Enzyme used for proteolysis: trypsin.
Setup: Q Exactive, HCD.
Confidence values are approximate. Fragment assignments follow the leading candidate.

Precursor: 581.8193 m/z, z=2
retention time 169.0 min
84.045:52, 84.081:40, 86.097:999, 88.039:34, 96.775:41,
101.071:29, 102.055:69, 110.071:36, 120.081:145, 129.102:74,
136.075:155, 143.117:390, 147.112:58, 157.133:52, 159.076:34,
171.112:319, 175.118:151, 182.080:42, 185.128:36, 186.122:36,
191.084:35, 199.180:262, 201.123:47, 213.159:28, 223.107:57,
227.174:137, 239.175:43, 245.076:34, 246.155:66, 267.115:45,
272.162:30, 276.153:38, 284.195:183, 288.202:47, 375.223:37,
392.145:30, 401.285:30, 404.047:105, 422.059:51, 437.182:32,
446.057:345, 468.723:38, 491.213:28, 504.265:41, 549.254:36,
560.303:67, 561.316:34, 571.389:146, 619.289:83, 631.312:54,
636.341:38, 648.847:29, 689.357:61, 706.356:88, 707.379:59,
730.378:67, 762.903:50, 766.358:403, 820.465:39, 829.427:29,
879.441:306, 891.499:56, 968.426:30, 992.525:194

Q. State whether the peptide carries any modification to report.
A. No modification to report.

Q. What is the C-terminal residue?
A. Lysine, K.

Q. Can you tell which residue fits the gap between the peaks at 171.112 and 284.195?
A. Peak-to-peak difference 113.083; matches leucine or isoleucine (L/I), residue mass 113.084.

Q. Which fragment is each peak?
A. [(147.11, "y1"), (276.15, "y2"), (375.22, "y3"), (504.27, "y4"), (619.29, "y5"), (766.36, "y6"), (879.44, "y7"), (992.53, "y8"), (171.11, "b2"), (284.20, "b3"), (129.10, "y1-18"), (143.12, "a2"), (199.18, "internal IL-28"), (213.16, "internal VI"), (227.17, "internal IL"), (245.08, "internal DE"), (392.15, "internal FDE"), (491.21, "internal FDEV"), (84.05, "imm(E-18)"), (84.08, "imm(K-17)"), (86.10, "imm(L/I)"), (88.04, "imm(D)"), (102.06, "imm(E)"), (120.08, "imm(F)")]

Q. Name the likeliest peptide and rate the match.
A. AVILFDEVEK 0.99

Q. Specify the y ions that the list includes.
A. y1, y2, y3, y4, y5, y6, y7 and y8.

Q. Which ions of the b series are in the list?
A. b2 and b3.